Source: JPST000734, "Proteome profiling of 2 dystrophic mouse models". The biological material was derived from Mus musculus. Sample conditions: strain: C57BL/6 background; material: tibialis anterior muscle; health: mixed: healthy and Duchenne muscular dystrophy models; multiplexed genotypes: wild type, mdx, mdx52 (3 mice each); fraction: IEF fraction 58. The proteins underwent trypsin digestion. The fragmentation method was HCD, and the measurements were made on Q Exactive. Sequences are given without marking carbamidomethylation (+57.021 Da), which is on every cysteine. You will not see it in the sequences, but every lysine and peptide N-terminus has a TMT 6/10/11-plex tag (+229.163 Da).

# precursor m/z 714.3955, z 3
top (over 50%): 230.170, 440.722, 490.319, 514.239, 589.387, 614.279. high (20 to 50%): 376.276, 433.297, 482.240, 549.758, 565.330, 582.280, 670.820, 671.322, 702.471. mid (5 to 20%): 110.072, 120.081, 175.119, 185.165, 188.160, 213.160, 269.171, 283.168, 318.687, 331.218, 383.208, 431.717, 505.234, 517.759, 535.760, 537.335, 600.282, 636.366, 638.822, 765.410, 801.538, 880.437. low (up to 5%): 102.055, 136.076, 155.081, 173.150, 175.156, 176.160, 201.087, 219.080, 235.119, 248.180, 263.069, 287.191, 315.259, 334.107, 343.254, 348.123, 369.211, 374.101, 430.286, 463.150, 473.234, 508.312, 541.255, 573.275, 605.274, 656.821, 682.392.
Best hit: TPHAEDM[Oxidation]AELVIVGGK
Assignment confidence: 0.99
Runners-up: none close
PTMs: oxidation on M7
Theoretical neutral mass: 2140.1604 Da
Mass error: +2.0 ppm
Intensity explained: 80%
Precursor neutral mass: 2140.165 Da
Explained peaks: imm(E) = 102.06 | imm(H) = 110.07 | int(LV-CO) = 185.17 | int(AE) = 201.09 | int(LV) = 213.16 | int(M[Oxidation]A) = 219.08 | whole tag = 230.17 | int(PH) = 235.12 | int(DM[Oxidation]) = 263.07 | b3(2+) = 283.17 | b4(2+) = 318.69 | b1 = 331.22 | int(DM[Oxidation]A) = 334.11 | int(M[Oxidation]AE) = 348.12 | y1 = 376.28 | b5(2+) = 383.21 | b6-H2O(2+) = 431.72 | y2 = 433.30 | b6(2+) = 440.72 | int(AEDM[Oxidation]) = 463.15 | y3 = 490.32 | b7-H2O(2+) = 505.23 | b7(2+) = 514.24 | a3 = 537.34 | b8(2+) = 549.76 | b3 = 565.33 | y4 = 589.39 | b9-H2O(2+) = 605.27 | b9(2+) = 614.28 | b4 = 636.37 | b10(2+) = 670.82 | b10(2+) M+1 = 671.32 | y5 = 702.47 | b5 = 765.41 | y6 = 801.54 | b6 = 880.44